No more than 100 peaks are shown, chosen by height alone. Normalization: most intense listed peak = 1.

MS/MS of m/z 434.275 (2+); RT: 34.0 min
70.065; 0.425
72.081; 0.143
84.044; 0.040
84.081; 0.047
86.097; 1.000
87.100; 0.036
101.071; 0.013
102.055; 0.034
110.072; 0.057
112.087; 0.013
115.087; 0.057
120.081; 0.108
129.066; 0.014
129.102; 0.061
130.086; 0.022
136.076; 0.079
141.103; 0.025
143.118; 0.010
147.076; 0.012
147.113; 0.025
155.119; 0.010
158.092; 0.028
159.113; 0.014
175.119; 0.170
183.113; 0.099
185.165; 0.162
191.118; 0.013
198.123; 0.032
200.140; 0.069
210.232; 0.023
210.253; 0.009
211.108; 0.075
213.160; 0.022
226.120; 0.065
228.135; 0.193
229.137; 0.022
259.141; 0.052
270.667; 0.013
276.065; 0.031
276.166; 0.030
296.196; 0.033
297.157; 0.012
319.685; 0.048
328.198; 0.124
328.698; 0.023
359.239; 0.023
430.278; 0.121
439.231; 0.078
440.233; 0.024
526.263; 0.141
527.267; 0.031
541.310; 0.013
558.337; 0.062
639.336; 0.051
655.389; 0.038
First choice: LVPQAALR
Estimated probability: 99%
Elemental formula: C39H70N12O10
Theoretical neutral mass: 866.5338 Da
Explained intensity: 63%
Bonds covered: 5 of 7
Annotation: 175.119 y1, 359.239 y3, 430.278 y4, 558.337 y5, 655.389 y6, 328.198 y6²⁺, 213.160 b2, 158.092 y1-NH3, 541.310 y5-NH3, 319.685 y6-NH3²⁺, 185.165 a2, 198.123 PQ-CO internal, 226.120 PQ internal, 297.157 PQA internal, 70.065 imm(P), 72.081 imm(V), 84.044 imm(Q-NH3), 86.097 imm(L/I), 101.071 imm(Q), 112.087 imm(R-NH3), 87.100 imm(L/I) isotope, 328.698 y6²⁺ isotope

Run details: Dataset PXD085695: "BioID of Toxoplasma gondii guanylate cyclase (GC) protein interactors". The sample material stems from Toxoplasma gondii RH. Conditions of this sample: strain: RH; material: tachyzoites (purified from human foreskin fibroblasts); treatment: biotin 160 µM; time: 18 h; medium: D10 medium on human foreskin fibroblasts; extract: streptavidin pull-down of biotinylated proteins, on-bead trypsin digest. The protease used was trypsin. The instrument used was Q Exactive.